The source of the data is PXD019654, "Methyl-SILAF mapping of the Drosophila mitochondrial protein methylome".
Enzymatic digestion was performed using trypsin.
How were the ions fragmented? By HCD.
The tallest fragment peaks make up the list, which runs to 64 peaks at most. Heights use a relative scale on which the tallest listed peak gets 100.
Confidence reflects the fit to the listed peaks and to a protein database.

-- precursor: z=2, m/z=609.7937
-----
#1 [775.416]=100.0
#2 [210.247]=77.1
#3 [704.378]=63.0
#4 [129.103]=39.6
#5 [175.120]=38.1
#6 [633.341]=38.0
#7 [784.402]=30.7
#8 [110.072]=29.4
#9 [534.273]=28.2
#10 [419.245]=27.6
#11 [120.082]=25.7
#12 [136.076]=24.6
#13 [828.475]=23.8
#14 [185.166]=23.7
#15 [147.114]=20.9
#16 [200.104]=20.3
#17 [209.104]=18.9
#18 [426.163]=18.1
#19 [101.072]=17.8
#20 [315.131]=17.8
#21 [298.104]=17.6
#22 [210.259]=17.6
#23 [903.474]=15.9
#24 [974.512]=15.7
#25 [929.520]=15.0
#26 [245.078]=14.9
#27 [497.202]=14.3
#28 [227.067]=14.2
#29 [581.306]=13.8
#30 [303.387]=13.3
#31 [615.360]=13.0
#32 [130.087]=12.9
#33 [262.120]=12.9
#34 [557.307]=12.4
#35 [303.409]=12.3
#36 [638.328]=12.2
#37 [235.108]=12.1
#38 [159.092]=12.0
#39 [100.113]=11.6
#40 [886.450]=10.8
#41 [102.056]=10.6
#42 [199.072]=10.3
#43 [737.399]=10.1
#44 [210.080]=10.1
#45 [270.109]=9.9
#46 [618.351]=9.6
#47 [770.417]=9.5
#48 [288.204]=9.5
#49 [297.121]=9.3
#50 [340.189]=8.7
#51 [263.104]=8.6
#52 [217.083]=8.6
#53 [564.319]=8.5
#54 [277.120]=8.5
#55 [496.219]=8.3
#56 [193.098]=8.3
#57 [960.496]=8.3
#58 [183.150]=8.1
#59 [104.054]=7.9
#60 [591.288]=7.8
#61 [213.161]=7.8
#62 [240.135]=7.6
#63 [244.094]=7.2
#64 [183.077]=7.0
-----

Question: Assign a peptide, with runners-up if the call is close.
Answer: EDAQAAVDLMR
Probability: 0.99
Could also be: nothing close

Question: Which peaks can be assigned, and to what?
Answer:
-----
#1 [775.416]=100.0 y7
#2 [210.247]=77.1 ?
#3 [704.378]=63.0 y6
#4 [129.103]=39.6 ?
#5 [175.120]=38.1 y1
#6 [633.341]=38.0 y5
#7 [784.402]=30.7 ?
#8 [110.072]=29.4 ?
#9 [534.273]=28.2 y4
#10 [419.245]=27.6 y3
#11 [120.082]=25.7 ?
#12 [136.076]=24.6 ?
#13 [828.475]=23.8 ?
#14 [185.166]=23.7 ?
#15 [147.114]=20.9 ?
#16 [200.104]=20.3 ?
#17 [209.104]=18.9 ?
#18 [426.163]=18.1 b4-H2O
#19 [101.072]=17.8 Imm-Q
#20 [315.131]=17.8 internal-DAQ
#21 [298.104]=17.6 b3-H2O
#22 [210.259]=17.6 ?
#23 [903.474]=15.9 y8
#24 [974.512]=15.7 y9
#25 [929.520]=15.0 ?
#26 [245.078]=14.9 b2
#27 [497.202]=14.3 b5-H2O
#28 [227.067]=14.2 b2-H2O
#29 [581.306]=13.8 ?
#30 [303.387]=13.3 ?
#31 [615.360]=13.0 ?
#32 [130.087]=12.9 ?
#33 [262.120]=12.9 ?
#34 [557.307]=12.4 ?
#35 [303.409]=12.3 ?
#36 [638.328]=12.2 ?
#37 [235.108]=12.1 ?
#38 [159.092]=12.0 ?
#39 [100.113]=11.6 ?
#40 [886.450]=10.8 y8-NH3
#41 [102.056]=10.6 a1
#42 [199.072]=10.3 ?
#43 [737.399]=10.1 ?
#44 [210.080]=10.1 ?
#45 [270.109]=9.9 ?
#46 [618.351]=9.6 ?
#47 [770.417]=9.5 ?
#48 [288.204]=9.5 ?
#49 [297.121]=9.3 ?
#50 [340.189]=8.7 ?
#51 [263.104]=8.6 ?
#52 [217.083]=8.6 a2
#53 [564.319]=8.5 ?
#54 [277.120]=8.5 ?
#55 [496.219]=8.3 ?
#56 [193.098]=8.3 ?
#57 [960.496]=8.3 ?
#58 [183.150]=8.1 ?
#59 [104.054]=7.9 Imm-M
#60 [591.288]=7.8 ?
#61 [213.161]=7.8 ?
#62 [240.135]=7.6 ?
#63 [244.094]=7.2 ?
#64 [183.077]=7.0 ?
-----